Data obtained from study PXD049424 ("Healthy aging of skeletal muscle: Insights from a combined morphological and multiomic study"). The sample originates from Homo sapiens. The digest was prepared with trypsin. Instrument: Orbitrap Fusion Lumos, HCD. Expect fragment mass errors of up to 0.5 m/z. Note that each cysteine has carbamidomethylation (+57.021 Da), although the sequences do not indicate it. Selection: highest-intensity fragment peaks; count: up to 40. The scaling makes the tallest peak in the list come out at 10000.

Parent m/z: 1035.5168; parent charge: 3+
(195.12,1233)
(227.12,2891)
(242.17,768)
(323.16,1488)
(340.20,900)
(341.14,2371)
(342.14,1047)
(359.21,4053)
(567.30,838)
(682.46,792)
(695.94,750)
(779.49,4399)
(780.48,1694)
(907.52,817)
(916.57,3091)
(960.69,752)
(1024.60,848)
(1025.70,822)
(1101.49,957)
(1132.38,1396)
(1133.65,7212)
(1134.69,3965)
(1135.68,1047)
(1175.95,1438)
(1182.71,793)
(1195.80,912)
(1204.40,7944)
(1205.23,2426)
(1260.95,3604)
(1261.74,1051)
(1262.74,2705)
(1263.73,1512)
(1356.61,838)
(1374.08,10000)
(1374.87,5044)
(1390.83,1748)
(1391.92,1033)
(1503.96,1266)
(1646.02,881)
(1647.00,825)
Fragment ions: y6 682.46 | y7 779.49 | y8 907.52 | y10 1133.65 | y11 1262.74 | y12 1390.83 | y12 2+ 695.94 | y13 1503.96 | y15 1646.02 | y17 2+ 916.57 | y19 2+ 1024.60 | y21 2+ 1132.38 | y22 2+ 1175.95 | y23 2+ 1204.40 | b3-H2O or y3-H2O 341.14 | y3 or b3 359.21 | b5-H2O or y10 2+ 567.30 | y24 2+ or b24 2+ 1260.95 | y26 2+ or b26 2+ 1374.08 | y7 isotope 780.48 | y10 isotope 1134.69 | y11 isotope 1263.73 | y12 isotope 1391.92 | y15 isotope 1647.00
Best match: ETQPEIGSSQESADAALKEPEQPPLIPSR
Assignment confidence: firm, 99%
PTMs: none | Theoretical neutral mass: 3103.5310 Da | Precursor mass error: -0.8 ppm | Share of listed intensity explained: 74% | Bond coverage: 13 of 28 | Protein match: Beta-taxilin (TXLNB, Q8N3L3) | Residues: 522-550 | Precursor neutral mass: 3103.529 Da